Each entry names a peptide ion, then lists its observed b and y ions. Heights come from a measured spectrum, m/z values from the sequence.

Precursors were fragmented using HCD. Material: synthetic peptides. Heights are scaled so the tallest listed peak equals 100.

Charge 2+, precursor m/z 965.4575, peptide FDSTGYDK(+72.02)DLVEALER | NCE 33
175.119 = 58 (y1)
263.103 = 52 (b2)
304.162 = 23 (y2)
350.135 = 12 (b3)
417.246 = 28 (y3)
488.283 = 66 (y4)
617.325 = 79 (y5)
716.394 = 52 (y6)
829.478 = 59 (y7)
944.505 = 73 (y8)
1144.621 = 69 (y9)
1259.648 = 100 (y10)
1422.711 = 33 (y11)
1479.733 = 68 (y12)
1580.780 = 9 (y13)

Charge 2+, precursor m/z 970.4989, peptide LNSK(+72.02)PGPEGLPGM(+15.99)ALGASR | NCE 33
175.119 = 23 (y1)
228.134 = 28 (b2)
262.151 = 4 (y2)
315.166 = 11 (b3)
333.188 = 3 (y3)
390.210 = 7 (y4)
503.294 = 7 (y5)
515.282 = 7 (b4)
533.282 = 3 (b10++)
574.331 = 8 (y6)
636.324 = 8 (y13++)
664.835 = 5 (y14++)
713.361 = 67 (y15++)
778.388 = 4 (y8)
813.419 = 10 (y16++)
875.440 = 83 (y9)
988.524 = 5 (y10)
1045.546 = 17 (y11)
1174.589 = 4 (y12)
1271.641 = 12 (y13)
1328.663 = 12 (y14)
1425.715 = 100 (y15)

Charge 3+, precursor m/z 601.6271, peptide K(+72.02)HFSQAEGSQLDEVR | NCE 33
175.119 = 60 (y1)
243.129 = 5 (b3++)
274.187 = 47 (y2)
338.182 = 51 (b2)
350.674 = 9 (b5++)
380.203 = 3 (y6++)
386.193 = 7 (b6++)
403.230 = 42 (y3)
450.714 = 6 (b7++)
479.225 = 4 (b8++)
485.251 = 27 (b3)
518.257 = 94 (y4)
522.741 = 3 (b9++)
572.283 = 14 (b4)
616.299 = 2 (y11++)
631.341 = 100 (y5)
700.341 = 50 (b5)
759.400 = 42 (y6)
771.378 = 56 (b6)
846.432 = 24 (y7)
900.421 = 24 (b7)
903.453 = 80 (y8)
957.442 = 14 (b8)
1032.496 = 16 (y9)
1044.474 = 5 (b9)
1103.533 = 7 (y10)
1172.533 = 7 (b10)

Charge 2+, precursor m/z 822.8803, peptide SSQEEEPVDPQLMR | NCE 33
175.071 = 2 (b2)
175.119 = 10 (y1)
303.130 = 5 (b3)
306.159 = 3 (y2)
419.243 = 2 (y3)
432.173 = 7 (b4)
478.255 = 1 (y8++)
547.302 = 1 (y4)
561.215 = 3 (b5)
644.355 = 100 (y5)
690.258 = 1 (b6)
759.382 = 8 (y6)
858.450 = 2 (y7)
955.503 = 53 (y8)
1084.546 = 12 (y9)
1213.588 = 11 (y10)
1342.631 = 6 (y11)

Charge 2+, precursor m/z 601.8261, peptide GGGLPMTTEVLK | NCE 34
115.050 = 1 (b2)
147.113 = 26 (y1)
172.072 = 15 (b3)
260.197 = 28 (y2)
285.156 = 8 (b4)
359.265 = 5 (y3)
382.208 = 2 (b5)
459.752 = 34 (y8++)
488.308 = 3 (y4)
589.356 = 7 (y5)
690.403 = 22 (y6)
821.444 = 18 (y7)
918.496 = 100 (y8)

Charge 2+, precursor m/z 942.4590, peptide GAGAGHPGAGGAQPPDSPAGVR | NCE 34
175.119 = 9 (y1)
186.087 = 1 (b3)
257.124 = 2 (b4)
451.205 = 64 (b6)
499.299 = 6 (y5)
548.258 = 3 (b7)
586.331 = 49 (y6)
605.279 = 3 (b8)
676.316 = 7 (b9)
701.358 = 2 (y7)
717.360 = 13 (y16++)
733.338 = 3 (b10)
785.890 = 4 (y17++)
790.359 = 2 (b11)
798.410 = 5 (y8)
849.919 = 2 (y19++)
861.396 = 6 (b12)
878.430 = 13 (y20++)
895.463 = 44 (y9)
989.455 = 20 (b13)
1023.522 = 4 (y10)
1086.508 = 2 (b14)
1094.559 = 3 (y11)
1151.580 = 4 (y12)
1208.602 = 14 (y13)
1279.639 = 5 (y14)
1298.587 = 7 (b16)
1336.660 = 9 (y15)
1433.713 = 100 (y16)

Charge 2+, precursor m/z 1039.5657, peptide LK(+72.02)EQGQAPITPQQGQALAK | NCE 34
218.150 = 7 (y2)
314.207 = 42 (b2)
331.234 = 9 (y3)
402.271 = 9 (y4)
443.250 = 25 (b3)
571.309 = 11 (b4)
587.351 = 20 (y6)
715.410 = 13 (y7)
827.426 = 16 (b7)
940.521 = 98 (y9)
1041.569 = 39 (y10)
1251.706 = 100 (y12)
1322.743 = 28 (y13)
1507.823 = 13 (y15)

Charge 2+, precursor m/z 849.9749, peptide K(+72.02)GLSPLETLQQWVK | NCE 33
147.113 = 15 (y1)
246.181 = 6 (y2)
258.145 = 76 (b2)
371.229 = 81 (b3)
432.261 = 12 (y3)
458.261 = 21 (b4)
555.314 = 2 (b5)
560.319 = 15 (y4)
621.348 = 7 (y10++)
688.378 = 14 (y5)
797.440 = 3 (b7)
801.462 = 11 (y6)
898.488 = 3 (b8)
902.509 = 23 (y7)
1011.572 = 3 (b9)
1031.552 = 22 (y8)
1144.636 = 12 (y9)
1241.689 = 100 (y10)
1328.721 = 36 (y11)
1441.805 = 7 (y12)
1498.826 = 9 (y13)